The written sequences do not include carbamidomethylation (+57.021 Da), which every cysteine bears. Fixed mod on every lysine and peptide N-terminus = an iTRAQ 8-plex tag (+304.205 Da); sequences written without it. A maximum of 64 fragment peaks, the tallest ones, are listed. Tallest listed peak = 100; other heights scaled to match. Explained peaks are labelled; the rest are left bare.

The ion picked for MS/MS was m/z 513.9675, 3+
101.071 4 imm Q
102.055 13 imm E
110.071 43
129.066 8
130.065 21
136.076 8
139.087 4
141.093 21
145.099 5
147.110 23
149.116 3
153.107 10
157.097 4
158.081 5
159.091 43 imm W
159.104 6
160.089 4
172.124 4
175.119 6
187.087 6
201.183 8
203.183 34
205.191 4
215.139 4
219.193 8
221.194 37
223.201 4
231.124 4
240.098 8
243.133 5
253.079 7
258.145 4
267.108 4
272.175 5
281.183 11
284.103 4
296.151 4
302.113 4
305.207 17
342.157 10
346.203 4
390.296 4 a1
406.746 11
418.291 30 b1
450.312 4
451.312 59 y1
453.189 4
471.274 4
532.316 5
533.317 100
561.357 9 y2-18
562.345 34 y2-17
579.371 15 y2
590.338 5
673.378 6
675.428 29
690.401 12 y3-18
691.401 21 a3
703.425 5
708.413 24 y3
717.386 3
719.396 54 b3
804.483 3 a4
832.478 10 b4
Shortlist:
1) IWDLEQK, 90%
2) IDWLEQK, 5%
Modified residues: only the fixed ones
Mass error: -7.2 ppm
Share of listed intensity explained: 38%
Bonds covered: 5 of 6
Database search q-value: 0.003
Species: Penaeus vannamei
Neutral mass: 1538.881 Da
Stretches of unproven order: W2-D3

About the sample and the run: Sample species: Penaeus vannamei. Conditions of this sample: material: hepatopancreas; treatment: white spot syndrome virus infection; time: 12 h post infection. Digestion of the proteins employed trypsin. The spectra were recorded on Q Exactive HF.